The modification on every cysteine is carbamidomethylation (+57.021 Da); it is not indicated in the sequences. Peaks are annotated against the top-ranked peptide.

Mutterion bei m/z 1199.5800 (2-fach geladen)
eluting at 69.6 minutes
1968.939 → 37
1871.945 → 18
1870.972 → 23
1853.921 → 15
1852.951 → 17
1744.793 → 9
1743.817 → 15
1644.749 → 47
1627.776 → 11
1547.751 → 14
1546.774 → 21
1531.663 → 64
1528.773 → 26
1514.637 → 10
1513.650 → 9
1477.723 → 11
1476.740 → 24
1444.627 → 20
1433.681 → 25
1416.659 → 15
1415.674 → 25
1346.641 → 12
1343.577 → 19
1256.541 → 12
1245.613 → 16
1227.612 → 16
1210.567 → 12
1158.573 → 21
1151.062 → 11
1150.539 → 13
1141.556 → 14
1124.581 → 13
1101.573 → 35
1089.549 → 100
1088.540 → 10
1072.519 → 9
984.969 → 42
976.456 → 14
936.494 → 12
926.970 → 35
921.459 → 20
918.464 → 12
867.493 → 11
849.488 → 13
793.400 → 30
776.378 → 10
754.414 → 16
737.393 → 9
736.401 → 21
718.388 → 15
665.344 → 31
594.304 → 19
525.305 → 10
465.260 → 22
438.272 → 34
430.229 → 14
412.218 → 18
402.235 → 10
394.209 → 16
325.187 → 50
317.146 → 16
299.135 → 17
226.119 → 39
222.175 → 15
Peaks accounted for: 222.175 is y2, 465.260 is y4, 594.304 is y5, 665.344 is y6, 793.400 is y7, 921.459 is y8, 1089.549 is y10, 1256.541 is y11, 1343.577 is y12, 1444.627 is y13, 1531.663 is y14, 1644.749 is y15, 1743.817 is y16, 1968.939 is y18, 984.969 is y18²⁺, 430.229 is b5, 754.414 is b8, 867.493 is b9, 776.378 is y7-NH3, 1072.519 is y10-NH3, 1158.573 is y11-H3PO4, 1245.613 is y12-H3PO4, 1346.641 is y13-H3PO4, 1433.681 is y14-H3PO4, 1513.650 is y14-H2O, 1514.637 is y14-NH3, 1546.774 is y15-H3PO4, 1870.972 is y18-H3PO4, 976.456 is y18-NH3²⁺, 412.218 is b5-H2O, 736.401 is b8-H2O, 737.393 is b8-NH3, 849.488 is b9-H2O, 1124.581 is b12-H2O, 402.235 is a5, 226.119 is internal PQ, 317.146 is internal GSTA, 325.187 is internal PQV, 438.272 is internal PQVL, 525.305 is internal PQVLS
Assignment: LGSTAPQVLSTSS[+79.9663]PAQQAENEAK[+4.0251], 0.98
Mods: phosphorylation on S13 and a SILAC label on K23 | Error: +3.8 ppm | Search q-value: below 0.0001 | Protein: NSFL1 cofactor p47 (NSFL1C, Q9UNZ2) | Species: Homo sapiens | Neutral mass: 2397.145 Da | Order taken from the database: L1-A5, P6-Q7, P14-A15, N20-E21, A22-K23

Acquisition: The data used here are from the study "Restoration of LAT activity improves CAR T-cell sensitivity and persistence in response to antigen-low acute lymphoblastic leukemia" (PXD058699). The material is from Homo sapiens. The sample was digested using trypsin. Mass spectrometer Q Exactive HF-X, fragmentation HCD.